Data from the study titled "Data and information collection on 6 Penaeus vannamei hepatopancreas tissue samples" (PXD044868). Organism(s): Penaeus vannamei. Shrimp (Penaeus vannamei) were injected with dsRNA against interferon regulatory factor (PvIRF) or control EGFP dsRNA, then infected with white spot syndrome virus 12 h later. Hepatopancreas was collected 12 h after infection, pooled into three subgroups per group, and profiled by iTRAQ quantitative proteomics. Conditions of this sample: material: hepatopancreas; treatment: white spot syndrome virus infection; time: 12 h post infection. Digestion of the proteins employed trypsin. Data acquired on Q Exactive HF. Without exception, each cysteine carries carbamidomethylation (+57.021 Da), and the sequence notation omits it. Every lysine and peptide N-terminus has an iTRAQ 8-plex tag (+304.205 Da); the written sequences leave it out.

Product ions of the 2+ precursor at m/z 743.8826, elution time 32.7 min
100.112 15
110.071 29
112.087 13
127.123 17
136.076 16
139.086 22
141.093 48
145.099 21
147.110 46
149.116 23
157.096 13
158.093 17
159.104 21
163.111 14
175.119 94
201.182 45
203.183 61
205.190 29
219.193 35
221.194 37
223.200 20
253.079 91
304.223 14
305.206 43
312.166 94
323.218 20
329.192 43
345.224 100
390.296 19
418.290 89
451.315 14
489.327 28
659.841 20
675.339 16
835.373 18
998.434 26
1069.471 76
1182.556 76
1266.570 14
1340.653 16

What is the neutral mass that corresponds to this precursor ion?
Take the m/z, subtract 1.00728, multiply what remains by 2, and you get 1485.751 Da.

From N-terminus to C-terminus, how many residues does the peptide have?
It has 11 residues.

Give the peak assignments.
  175.119 y1
  345.224 y3
  675.339 y7
  835.373 y8
  998.434 y9
  1069.471 y10
  489.327 b2
  158.093 y1-NH3
  112.087 immonium R-NH3
  136.076 immonium Y

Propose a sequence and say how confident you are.
IAYCGTGDLGR (high, 99%)